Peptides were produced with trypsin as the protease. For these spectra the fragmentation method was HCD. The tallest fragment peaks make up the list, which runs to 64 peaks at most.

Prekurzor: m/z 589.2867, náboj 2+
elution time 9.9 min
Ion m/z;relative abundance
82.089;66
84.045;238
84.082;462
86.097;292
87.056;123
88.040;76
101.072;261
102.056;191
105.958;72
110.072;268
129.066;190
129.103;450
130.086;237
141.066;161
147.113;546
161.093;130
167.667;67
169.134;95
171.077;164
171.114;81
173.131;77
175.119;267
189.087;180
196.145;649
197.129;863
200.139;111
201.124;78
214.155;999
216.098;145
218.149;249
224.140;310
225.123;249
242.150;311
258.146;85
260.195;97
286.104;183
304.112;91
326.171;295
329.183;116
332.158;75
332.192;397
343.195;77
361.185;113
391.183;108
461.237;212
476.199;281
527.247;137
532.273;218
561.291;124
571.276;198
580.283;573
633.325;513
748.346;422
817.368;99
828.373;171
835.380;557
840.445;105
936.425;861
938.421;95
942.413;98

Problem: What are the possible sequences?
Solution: QLTSDTAENAK
Match probability: 90%
Next best: n/a

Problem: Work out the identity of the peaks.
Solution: 147.113 -> y1 | 218.149 -> y2 | 332.192 -> y3 | 461.237 -> y4 | 532.273 -> y5 | 633.325 -> y6 | 748.346 -> y7 | 835.380 -> y8 | 936.425 -> y9 | 242.150 -> b2 | 343.195 -> b3 | 129.103 -> y1-H2O | 130.086 -> y1-NH3 | 200.139 -> y2-H2O | 201.124 -> y2-NH3 | 817.368 -> y8-H2O | 224.140 -> b2-H2O | 225.123 -> b2-NH3 | 326.171 -> b3-NH3 | 527.247 -> b5-H2O | 828.373 -> b8-H2O | 942.413 -> b9-H2O | 101.072 -> a1 | 214.155 -> a2 | 580.283 -> p-H2O^2 | 161.093 -> internal-TS-CO | 171.077 -> internal-TS-H2O | 189.087 -> internal-TS | 286.104 -> internal-TSD-H2O | 304.112 -> internal-TSD | 84.045 -> Imm-E-H2O | 84.082 -> Imm-K-NH3 | 86.097 -> Imm-L/I | 87.056 -> Imm-N | 88.040 -> Imm-D | 102.056 -> Imm-E

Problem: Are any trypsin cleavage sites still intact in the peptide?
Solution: Zero missed sites.

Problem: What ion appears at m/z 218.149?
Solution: The signal at m/z 218.149 corresponds to y2, namely the last 2 residues (AK), charge 1+.